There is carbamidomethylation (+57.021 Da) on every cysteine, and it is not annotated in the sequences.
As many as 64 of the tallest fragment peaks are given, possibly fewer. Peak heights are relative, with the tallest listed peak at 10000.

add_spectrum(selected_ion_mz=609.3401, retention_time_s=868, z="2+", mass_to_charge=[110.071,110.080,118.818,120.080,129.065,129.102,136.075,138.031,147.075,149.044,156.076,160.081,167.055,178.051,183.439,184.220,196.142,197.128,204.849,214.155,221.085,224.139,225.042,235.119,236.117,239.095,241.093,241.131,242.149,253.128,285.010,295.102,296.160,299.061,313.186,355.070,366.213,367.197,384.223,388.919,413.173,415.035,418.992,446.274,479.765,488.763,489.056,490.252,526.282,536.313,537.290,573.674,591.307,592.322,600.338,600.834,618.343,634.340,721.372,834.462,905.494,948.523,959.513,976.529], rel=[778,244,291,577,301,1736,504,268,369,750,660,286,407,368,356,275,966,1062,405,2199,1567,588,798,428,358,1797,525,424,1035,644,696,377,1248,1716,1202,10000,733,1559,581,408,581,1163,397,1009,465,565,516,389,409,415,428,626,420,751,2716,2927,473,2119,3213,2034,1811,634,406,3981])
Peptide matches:
1. QLAALSPRQPH 99%
Chemical formula: C53H88N18O15 | Share of listed intensity explained: 44% | Backbone bonds with an ion: 8 of 10 | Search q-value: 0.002 | Termini: one end was not made by the enzyme
Assigned peaks: H immonium at 110.07; y1+ at 156.08; a2+ at 214.16; b2-H2O+ at 224.14; y2-H2O+ at 235.12; b2+ at 242.15; y2+ at 253.13; b3-NH3+ at 296.16; b3+ at 313.19; b4-H2O+ at 366.21; b4-NH3+ at 367.20; b4+ at 384.22; y9-H2O++ at 479.77; y9++ at 488.76; y4+ at 537.29; p-H2O++ at 600.34; y5+ at 634.34; y6+ at 721.37; y7+ at 834.46; y8+ at 905.49; b9-NH3+ at 948.52; y9+ at 976.53

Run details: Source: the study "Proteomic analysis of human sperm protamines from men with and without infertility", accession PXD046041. The specimen is from Homo sapiens. Experimental condition: material: sperm; extract: acid-extracted protamines, gel bands of protamine 1 and 2. The enzyme used for digestion was chymotrypsin. Spectra from Orbitrap Fusion Lumos.